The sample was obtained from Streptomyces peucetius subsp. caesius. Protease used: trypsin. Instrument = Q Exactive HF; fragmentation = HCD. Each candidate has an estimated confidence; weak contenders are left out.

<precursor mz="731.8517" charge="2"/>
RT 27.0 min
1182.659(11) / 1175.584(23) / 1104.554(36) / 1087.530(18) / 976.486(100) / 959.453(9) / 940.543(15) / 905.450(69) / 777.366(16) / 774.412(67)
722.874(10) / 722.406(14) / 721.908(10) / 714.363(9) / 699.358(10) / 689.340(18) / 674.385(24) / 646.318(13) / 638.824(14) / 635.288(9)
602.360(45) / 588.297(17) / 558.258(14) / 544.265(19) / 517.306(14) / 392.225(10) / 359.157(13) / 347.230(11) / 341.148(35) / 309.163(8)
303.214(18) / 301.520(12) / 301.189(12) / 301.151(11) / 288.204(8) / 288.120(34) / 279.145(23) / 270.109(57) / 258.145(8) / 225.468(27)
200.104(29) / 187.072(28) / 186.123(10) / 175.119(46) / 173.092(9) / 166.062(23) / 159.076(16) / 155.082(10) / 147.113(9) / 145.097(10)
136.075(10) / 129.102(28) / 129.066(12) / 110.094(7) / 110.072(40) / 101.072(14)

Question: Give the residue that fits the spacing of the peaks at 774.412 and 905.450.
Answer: The step is 131.038; methionine (M) has residue mass 131.040 and matches it.

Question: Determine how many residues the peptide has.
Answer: The peptide has 14 residues.

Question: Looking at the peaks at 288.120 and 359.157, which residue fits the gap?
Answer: Delta = 71.037; match: alanine (A) (residue mass 71.037).

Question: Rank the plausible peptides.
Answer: DATAQAMGDVAERK [0.99]

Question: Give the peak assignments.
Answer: 976.486 (y9) | 905.450 (y8) | 774.412 (y7) | 270.109 (b3-H2O) | 602.360 (y5) | 1104.554 (y10) | 341.148 (b4-H2O) | 288.120 (b3) | 200.104 (AQ internal) | 187.072 (b2) | 129.102 (y1-H2O) | 1175.584 (y11) | 544.265 (y10-NH3^2+) | 1087.530 (y10-NH3) | 303.214 (y2) | 588.297 (y11^2+) | 159.076 (a2) | 638.824 (y12^2+) | 558.258 (b6) | 101.072 (immonium Q) | 359.157 (b4) | 301.151 (TAQ internal) | 145.097 (AT-CO internal) | 155.082 (AT-H2O internal) | 147.113 (y1) | 173.092 (AT internal)

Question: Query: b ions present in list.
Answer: b2, b3, b4 and b6.

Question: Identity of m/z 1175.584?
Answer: The ion y11 accounts for m/z 1175.584: the last 11 residues (AQAMGDVAERK), charge 1+.

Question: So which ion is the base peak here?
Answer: m/z 976.486 is labelled y9, which refers to the last 9 residues (AMGDVAERK), charge 1+.